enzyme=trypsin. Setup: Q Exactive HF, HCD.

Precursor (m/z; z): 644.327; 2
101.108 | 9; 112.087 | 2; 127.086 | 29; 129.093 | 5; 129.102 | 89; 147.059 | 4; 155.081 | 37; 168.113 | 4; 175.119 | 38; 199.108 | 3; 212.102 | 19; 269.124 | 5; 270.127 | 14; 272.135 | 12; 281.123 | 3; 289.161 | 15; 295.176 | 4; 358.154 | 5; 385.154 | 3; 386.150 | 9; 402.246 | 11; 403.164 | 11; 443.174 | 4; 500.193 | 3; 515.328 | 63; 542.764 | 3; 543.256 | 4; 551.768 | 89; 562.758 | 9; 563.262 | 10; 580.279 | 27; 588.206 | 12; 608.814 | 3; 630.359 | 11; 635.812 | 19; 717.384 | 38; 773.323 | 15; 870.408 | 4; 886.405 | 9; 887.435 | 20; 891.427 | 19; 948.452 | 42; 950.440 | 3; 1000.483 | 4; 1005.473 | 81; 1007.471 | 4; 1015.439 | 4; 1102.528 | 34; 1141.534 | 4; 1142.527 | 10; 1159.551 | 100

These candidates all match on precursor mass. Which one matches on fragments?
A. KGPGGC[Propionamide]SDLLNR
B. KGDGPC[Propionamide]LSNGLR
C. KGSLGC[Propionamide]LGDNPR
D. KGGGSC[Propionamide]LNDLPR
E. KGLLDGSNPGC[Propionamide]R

KGPGGC[Propionamide]SDLLNR, option A. Matched b and y ions per candidate: 15 for A, 5 for B, 5 for C, 6 for D and 5 for E.

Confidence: 90%
Peak annotations:
mz,ion
101.11,a1
112.09,imm(R-NH3)
127.09,int GP-CO
155.08,int GP
168.11,b2-H2O
175.12,y1
212.10,int GPG
269.12,int GPGG
272.14,y2-NH3
289.16,y2
386.15,int PGGC[Propionamide]
402.25,y3
515.33,y4
542.76,y10-H2O^2
543.26,y10-NH3^2
551.77,y10^2
580.28,y11^2
588.21,int PGGC[Propionamide]SD
630.36,y5
635.81,parent-NH3^2
717.38,y6
773.32,b8
886.41,b9
891.43,y7
948.45,y8
1005.47,y9
1102.53,y10
1141.53,y11-H2O
1142.53,y11-NH3
1159.55,y11